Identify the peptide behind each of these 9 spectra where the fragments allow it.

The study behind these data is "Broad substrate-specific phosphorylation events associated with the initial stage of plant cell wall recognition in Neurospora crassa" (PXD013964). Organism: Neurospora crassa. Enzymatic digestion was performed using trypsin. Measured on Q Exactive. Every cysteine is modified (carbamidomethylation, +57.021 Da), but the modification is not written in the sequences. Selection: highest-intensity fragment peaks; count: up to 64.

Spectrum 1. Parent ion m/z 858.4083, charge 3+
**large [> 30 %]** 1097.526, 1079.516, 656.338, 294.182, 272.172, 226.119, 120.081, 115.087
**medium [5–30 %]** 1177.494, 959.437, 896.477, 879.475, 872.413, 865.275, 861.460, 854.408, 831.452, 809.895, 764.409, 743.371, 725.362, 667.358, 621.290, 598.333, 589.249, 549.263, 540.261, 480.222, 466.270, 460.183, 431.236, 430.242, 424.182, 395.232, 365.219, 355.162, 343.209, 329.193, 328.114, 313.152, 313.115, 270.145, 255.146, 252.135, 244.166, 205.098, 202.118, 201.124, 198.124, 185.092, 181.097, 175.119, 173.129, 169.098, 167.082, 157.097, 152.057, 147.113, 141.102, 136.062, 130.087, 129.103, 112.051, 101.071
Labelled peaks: y1 = 175.119; y2 = 272.172; y3 = 343.209; y4 = 430.242; y6 = 656.338; y10 = 1177.494; y10(2+) = 589.249; b2 = 169.098; b3 = 270.145; y2-NH3 = 255.146; y7-H3PO4 = 725.362; y8-H3PO4 = 854.408; y10-H3PO4 = 1079.516; y10-H3PO4(2+) = 540.261; b3-H2O = 252.135; b4-H2O = 365.219; b5-H2O = 466.270; b9-H2O = 896.477; a2 = 141.102; int SPQ = 313.152; int PQE = 355.162; imm. Q = 101.071
Assignment: APTITIDTTAVSPQPQES(+79.97)PESAPR
Match confidence: 0.55
Other contenders: APTITIDTTAVS(+79.97)PQPQESPESAPR (prob. 0.30)
Positional isomers that this scan does not fully resolve.
Organism: Neurospora crassa

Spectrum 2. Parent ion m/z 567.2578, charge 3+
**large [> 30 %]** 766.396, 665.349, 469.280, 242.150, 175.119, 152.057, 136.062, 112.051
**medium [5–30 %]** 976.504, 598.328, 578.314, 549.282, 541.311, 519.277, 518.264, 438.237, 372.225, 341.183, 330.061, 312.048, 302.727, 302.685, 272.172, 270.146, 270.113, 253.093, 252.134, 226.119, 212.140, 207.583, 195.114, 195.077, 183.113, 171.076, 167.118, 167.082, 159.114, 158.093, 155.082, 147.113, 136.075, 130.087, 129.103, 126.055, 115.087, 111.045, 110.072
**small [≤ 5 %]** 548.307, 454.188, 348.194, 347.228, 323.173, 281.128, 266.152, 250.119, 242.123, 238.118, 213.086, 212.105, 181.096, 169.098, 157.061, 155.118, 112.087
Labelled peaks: y1 = 175.119; y2 = 272.172; y5 = 541.311; y6 = 598.328; y7(2+) = 348.194; y1-NH3 = 158.093; imm. R-NH3 = 112.087
Assignment: AGRTSALS(+79.97)T(+79.97)PGPATPR
Match confidence: 0.45
Other contenders: AGRTS(+79.97)ALS(+79.97)TPGPATPR (prob. 0.15); AGRTS(+79.97)ALST(+79.97)PGPATPR (prob. 0.15); AGRT(+79.97)SALS(+79.97)TPGPATPR (prob. 0.05)
Positional isomers that this scan does not fully resolve.

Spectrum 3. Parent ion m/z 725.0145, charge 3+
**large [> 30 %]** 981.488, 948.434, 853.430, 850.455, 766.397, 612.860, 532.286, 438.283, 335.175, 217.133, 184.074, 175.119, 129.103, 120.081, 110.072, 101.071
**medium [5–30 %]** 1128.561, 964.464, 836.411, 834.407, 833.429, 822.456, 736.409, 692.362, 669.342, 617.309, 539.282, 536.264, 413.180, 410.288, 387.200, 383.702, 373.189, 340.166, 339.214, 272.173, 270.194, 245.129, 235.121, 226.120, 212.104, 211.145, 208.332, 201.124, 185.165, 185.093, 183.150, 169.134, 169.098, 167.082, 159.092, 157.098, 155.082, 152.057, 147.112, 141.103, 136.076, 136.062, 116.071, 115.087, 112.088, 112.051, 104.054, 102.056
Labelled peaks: y1 = 175.119; y5 = 532.286; y6 = 669.342; y6(2+) = 335.175; y7 = 766.397; y7(2+) = 383.702; y8 = 853.430; y9 = 981.488; y10 = 1128.561; b2 = 270.194; b4 = 536.264; b9 = 948.434; y8-NH3 = 836.411; y9-NH3 = 964.464; b3-H3PO4 = 339.214; b4-H3PO4 = 438.283; b8-H3PO4 = 736.409; b9-H3PO4 = 850.455; prec-H3PO4(3+) = 692.362; int PS-CO = 157.098; int PS-H2O = 167.082; int PS = 185.093; int NP = 212.104; int PF-CO = 217.133; int PH = 235.121; int PF = 245.129; int PFQ = 373.189; int PSGGN = 413.180; imm. Q = 101.071; imm. H = 110.072; imm. R-NH3 = 112.088; imm. F = 120.081
Assignment: RLS(+79.97)VPSGGNPFQSPHGSNVR
Match confidence: 0.99
Calculated monoisotopic mass: 2172.0226 Da | Organism: Neurospora crassa

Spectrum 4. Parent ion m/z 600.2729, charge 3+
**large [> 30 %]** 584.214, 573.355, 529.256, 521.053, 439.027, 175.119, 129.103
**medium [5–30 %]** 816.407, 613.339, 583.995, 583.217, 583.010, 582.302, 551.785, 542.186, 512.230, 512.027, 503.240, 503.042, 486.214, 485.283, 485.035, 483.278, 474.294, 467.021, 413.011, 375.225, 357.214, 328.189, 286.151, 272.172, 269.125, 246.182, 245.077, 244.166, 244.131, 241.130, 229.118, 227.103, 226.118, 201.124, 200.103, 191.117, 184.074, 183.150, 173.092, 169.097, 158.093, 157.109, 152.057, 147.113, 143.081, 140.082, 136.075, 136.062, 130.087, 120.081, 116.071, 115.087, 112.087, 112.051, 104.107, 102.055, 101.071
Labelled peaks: y1 = 147.113; y2 = 246.182; y3 = 375.225; y4 = 474.294; y1-H2O = 129.103; y1-NH3 = 130.087; y3-H2O = 357.214; imm. E = 102.055
Assignment: KVVEDS(+79.97)EDDEVVEVK
Match confidence: 0.90
Calculated monoisotopic mass: 1797.7921 Da | Organism: Neurospora crassa

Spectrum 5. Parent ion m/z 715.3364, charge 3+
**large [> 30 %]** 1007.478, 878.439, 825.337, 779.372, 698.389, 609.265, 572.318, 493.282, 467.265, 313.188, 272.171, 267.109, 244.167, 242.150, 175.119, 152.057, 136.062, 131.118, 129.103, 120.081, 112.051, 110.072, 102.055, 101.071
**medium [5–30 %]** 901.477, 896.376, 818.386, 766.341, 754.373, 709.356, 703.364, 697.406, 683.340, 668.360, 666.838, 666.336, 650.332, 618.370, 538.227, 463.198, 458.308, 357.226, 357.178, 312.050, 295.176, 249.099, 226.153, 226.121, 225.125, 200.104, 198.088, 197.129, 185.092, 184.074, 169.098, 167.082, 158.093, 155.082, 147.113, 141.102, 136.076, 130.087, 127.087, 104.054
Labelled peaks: y1 = 147.113; y2 = 244.167; y5 = 609.265; y7 = 825.337; y8 = 896.376; b2 = 242.150; b3 = 313.188; b6 = 650.332; b7 = 779.372; b8 = 878.439; b9 = 1007.478; y1-H2O = 129.103; y1-NH3 = 130.087; y2-H2O = 226.153; b2-NH3 = 225.125; b3-H2O = 295.176; imm. Q = 101.071; imm. E = 102.055; imm. H = 110.072
Assignment: LQAAHEEVELQASEPTS(+79.97)PK
Match confidence: 0.85
Other contenders: LQAAHEEVELQASEPT(+79.97)SPK (prob. 0.15)
Positional isomers that this scan does not fully resolve.
Calculated monoisotopic mass: 2142.9834 Da | Organism: Neurospora crassa

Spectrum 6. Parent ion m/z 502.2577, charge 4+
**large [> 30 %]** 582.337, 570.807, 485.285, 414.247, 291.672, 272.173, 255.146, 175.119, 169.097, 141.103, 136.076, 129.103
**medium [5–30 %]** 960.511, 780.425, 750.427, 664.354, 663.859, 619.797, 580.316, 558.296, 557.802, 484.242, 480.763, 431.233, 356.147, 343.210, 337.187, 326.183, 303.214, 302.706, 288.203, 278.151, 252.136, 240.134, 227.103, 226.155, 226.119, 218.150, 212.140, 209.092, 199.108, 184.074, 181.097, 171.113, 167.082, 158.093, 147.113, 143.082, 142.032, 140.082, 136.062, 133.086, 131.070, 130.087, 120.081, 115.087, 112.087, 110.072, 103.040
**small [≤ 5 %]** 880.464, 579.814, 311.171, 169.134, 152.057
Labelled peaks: y1 = 175.119; y2 = 272.173; y3 = 343.210; y4 = 414.247; y5 = 485.285; y6 = 582.337; y6(2+) = 291.672; y8 = 750.427; b2 = 226.155; b4 = 484.242; b7 = 780.425; y1-NH3 = 158.093; y2-NH3 = 255.146; y3-NH3 = 326.183; b3-H2O = 337.187; b3-H2O(2+) = 169.097; b9-H3PO4 = 960.511; b9-H3PO4(2+) = 480.763; b11-H3PO4(2+) = 579.814; b11-H2O(2+) = 619.797; b13-H3PO4(2+) = 663.859; int AA-CO = 115.087; int AA = 143.082; int PT-CO = 171.113; int PT-H2O = 181.097; int PT = 199.108; int PE-H2O = 209.092; int PE = 227.103; int APA = 240.134; int APAA = 311.171; int PEE = 356.147; imm. R-NH3 = 112.087
Assignment: KPEEPKAPT(+79.97)PTPAPAAAPR
Match confidence: 0.90
Other contenders: KPEEPKAPTPT(+79.97)PAPAAAPR (prob. 0.05)
Positional isomers that this scan does not fully resolve.
Calculated monoisotopic mass: 2005.0034 Da | Organism: Neurospora crassa

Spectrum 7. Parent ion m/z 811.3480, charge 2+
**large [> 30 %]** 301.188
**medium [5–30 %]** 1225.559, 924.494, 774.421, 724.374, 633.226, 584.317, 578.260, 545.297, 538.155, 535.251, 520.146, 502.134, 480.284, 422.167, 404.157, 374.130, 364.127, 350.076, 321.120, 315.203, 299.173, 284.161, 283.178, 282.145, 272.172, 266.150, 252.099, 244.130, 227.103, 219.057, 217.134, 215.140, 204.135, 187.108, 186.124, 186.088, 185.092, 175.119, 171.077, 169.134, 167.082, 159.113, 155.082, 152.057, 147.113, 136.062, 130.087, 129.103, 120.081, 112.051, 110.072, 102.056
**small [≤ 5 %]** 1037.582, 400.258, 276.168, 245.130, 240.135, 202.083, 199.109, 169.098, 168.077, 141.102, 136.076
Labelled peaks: y1 = 147.113; y2 = 204.135; y3 = 301.188; y4 = 400.258; b3 = 350.076; b5 = 538.155; y1-H2O = 129.103; y1-NH3 = 130.087; y2-H2O = 186.124; y2-NH3 = 187.108; y3-H2O = 283.178; y3-NH3 = 284.161; y8-H3PO4 = 774.421; b3-H3PO4 = 252.099; b5-H2O = 520.146; b6-H2O = 633.226; imm. F = 120.081
Assignment: (-17.03)-QGT(+79.97)STLVGT(+79.97)FSVPGK
Match confidence: 0.25
Other contenders: (-17.03)-QGT(+79.97)ST(+79.97)LVGTFSVPGK (prob. 0.25); (-17.03)-QGT(+79.97)S(+79.97)TLVGTFSVPGK (prob. 0.20); (-17.03)-QGT(+79.97)STLVGTFS(+79.97)VPGK (prob. 0.15)
Positional isomers that this scan does not fully resolve.
Organism: Neurospora crassa

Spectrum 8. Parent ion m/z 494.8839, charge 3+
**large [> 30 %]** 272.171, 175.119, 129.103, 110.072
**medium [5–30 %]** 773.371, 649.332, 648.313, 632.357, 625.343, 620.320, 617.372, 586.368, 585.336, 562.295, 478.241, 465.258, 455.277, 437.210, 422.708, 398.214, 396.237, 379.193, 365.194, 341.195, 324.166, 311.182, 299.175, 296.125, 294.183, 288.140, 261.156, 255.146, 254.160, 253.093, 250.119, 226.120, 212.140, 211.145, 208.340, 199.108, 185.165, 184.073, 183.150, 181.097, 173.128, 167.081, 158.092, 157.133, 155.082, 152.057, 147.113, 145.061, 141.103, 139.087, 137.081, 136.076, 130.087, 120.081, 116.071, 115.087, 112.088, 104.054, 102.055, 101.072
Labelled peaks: y1 = 175.119; y6 = 773.371; b2 = 145.061; y1-NH3 = 158.092; imm. Q = 101.072; imm. H = 110.072; imm. R-NH3 = 112.088; imm. F = 120.081
Assignment: SGSST(+79.97)PIFDQHAR
Match confidence: 0.55
Other contenders: SGSS(+79.97)TPIFDQHAR (prob. 0.20); SGS(+79.97)STPIFDQHAR (prob. 0.15)
Positional isomers that this scan does not fully resolve.
Organism: Neurospora crassa

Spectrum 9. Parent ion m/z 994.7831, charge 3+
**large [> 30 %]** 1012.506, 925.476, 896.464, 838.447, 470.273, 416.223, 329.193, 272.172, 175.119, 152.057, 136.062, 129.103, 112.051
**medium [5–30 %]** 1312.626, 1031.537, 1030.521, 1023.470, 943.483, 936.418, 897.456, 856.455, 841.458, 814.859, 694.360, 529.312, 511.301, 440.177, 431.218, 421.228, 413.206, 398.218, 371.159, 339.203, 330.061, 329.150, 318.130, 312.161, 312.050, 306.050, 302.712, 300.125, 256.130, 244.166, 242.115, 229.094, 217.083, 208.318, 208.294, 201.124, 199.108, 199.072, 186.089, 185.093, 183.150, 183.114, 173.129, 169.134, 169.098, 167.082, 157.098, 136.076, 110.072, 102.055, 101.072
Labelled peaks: y1 = 175.119; y3 = 329.193; y8 = 936.418; b2 = 201.124; b4 = 431.218; y4-H3PO4 = 398.218; y5-H3PO4 = 511.301; y8-H3PO4 = 838.447; y9-H3PO4 = 925.476; y10-H3PO4 = 1012.506; b2-H2O = 183.114; b3-H2O = 312.161; b4-H2O = 413.206; a2 = 173.129; int SET = 318.130; int PIQ = 339.203; imm. Q = 101.072; imm. E = 102.055
Assignment: LSETASSPIQNGTSEANNASSPTELS(+79.97)PGR
Match confidence: 0.35
Other contenders: LSETASSPIQNGTSEANNASSPT(+79.97)ELSPGR (prob. 0.20); LSETASSPIQNGTSEANNASS(+79.97)PTELSPGR (prob. 0.15); LSETASS(+79.97)PIQNGTSEANNASSPTELSPGR (prob. 0.10)
Positional isomers that this scan does not fully resolve.
Organism: Neurospora crassa